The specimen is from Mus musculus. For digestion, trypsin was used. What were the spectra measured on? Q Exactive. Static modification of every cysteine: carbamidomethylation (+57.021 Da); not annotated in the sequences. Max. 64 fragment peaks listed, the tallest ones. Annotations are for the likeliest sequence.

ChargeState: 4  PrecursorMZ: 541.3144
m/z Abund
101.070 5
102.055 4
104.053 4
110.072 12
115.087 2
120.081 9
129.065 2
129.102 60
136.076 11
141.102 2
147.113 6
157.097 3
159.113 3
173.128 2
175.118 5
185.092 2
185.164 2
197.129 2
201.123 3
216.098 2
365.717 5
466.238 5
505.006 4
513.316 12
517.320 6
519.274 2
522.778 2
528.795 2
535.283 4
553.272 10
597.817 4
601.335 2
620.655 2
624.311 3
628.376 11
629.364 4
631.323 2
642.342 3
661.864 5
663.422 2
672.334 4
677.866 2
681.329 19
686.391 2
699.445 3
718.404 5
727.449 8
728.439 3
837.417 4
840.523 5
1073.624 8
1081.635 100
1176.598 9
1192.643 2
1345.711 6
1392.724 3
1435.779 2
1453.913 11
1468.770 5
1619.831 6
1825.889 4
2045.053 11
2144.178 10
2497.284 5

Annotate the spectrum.
681.329 y7 | 628.376 b6 | 553.272 y5 | 1176.598 y12-H2O | 120.081 immonium F | 727.449 b7 | 175.118 y1 | 661.864 y13^2+ | 718.404 y14^2+ | 466.238 y4 | 840.523 b8 | 101.070 immonium Q | 837.417 y9 | 597.817 y12^2+ | 624.311 y6 | 1435.779 y14 | 216.098 internal GAS | 663.422 b12^2+

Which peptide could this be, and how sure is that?
RLVTTGVLKQTKGVGASGSFR
Match confidence: 99%
Other possibilities: none

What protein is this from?
Histone H1.0 (H1-0, P10922), residues 74 to 94 (shared; other genes: 1).

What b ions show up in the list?
b6, b7, b8 and b12.

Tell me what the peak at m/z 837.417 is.
You are looking at y9 at m/z 837.417, which corresponds to the last 9 residues (GVGASGSFR), charge 1+.